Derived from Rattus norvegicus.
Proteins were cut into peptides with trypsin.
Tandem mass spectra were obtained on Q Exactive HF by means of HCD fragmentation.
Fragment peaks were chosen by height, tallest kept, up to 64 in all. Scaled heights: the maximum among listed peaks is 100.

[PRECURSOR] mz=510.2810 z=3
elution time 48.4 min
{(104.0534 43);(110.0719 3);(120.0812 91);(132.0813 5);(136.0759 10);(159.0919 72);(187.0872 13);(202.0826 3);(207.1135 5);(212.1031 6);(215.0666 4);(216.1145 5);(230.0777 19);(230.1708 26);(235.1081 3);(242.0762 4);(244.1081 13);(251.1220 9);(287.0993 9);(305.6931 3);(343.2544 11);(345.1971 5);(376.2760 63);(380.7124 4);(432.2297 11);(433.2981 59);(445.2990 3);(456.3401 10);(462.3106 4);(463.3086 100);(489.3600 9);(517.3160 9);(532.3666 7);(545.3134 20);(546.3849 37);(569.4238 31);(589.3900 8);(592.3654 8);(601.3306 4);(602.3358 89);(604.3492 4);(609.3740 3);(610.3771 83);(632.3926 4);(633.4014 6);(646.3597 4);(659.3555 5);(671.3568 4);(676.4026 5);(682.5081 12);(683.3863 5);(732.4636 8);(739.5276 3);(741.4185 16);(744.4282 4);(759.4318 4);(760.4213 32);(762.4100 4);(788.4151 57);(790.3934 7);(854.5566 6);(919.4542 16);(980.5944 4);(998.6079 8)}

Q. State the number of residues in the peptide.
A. Residue count: 9.

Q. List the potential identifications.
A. [+229.1629]-DSIGWMFSK[+229.1629]
Assignment confidence: 99%

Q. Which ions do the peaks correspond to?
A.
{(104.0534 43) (imm M);(110.0719 3) (unassigned);(120.0812 91) (imm F);(132.0813 5) (unassigned);(136.0759 10) (unassigned);(159.0919 72) (imm W);(187.0872 13) (unassigned);(202.0826 3) (unassigned);(207.1135 5) (FS-CO internal);(212.1031 6) (unassigned);(215.0666 4) (unassigned);(216.1145 5) (GW-CO internal);(230.0777 19) (unassigned);(230.1708 26) (whole tag);(235.1081 3) (FS internal);(242.0762 4) (unassigned);(244.1081 13) (GW internal);(251.1220 9) (unassigned);(287.0993 9) (unassigned);(305.6931 3) (y3++);(343.2544 11) (unassigned);(345.1971 5) (b1+);(376.2760 63) (y1+);(380.7124 4) (unassigned);(432.2297 11) (b2+);(433.2981 59) (unassigned);(445.2990 3) (y2-H2O+);(456.3401 10) (unassigned);(462.3106 4) (unassigned);(463.3086 100) (y2+);(489.3600 9) (unassigned);(517.3160 9) (a3+);(532.3666 7) (unassigned);(545.3134 20) (b3+);(546.3849 37) (unassigned);(569.4238 31) (unassigned);(589.3900 8) (unassigned);(592.3654 8) (y3-H2O+);(601.3306 4) (unassigned);(602.3358 89) (b4+);(604.3492 4) (unassigned);(609.3740 3) (unassigned);(610.3771 83) (y3+);(632.3926 4) (unassigned);(633.4014 6) (unassigned);(646.3597 4) (unassigned);(659.3555 5) (unassigned);(671.3568 4) (unassigned);(676.4026 5) (unassigned);(682.5081 12) (unassigned);(683.3863 5) (unassigned);(732.4636 8) (unassigned);(739.5276 3) (unassigned);(741.4185 16) (y4+);(744.4282 4) (unassigned);(759.4318 4) (unassigned);(760.4213 32) (a5+);(762.4100 4) (unassigned);(788.4151 57) (b5+);(790.3934 7) (unassigned);(854.5566 6) (unassigned);(919.4542 16) (b6+);(980.5944 4) (unassigned);(998.6079 8) (unassigned)}

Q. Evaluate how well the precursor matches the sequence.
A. Calculated m/z: 510.2793; error: +3.3 ppm.

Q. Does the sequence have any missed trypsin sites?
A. Zero missed sites.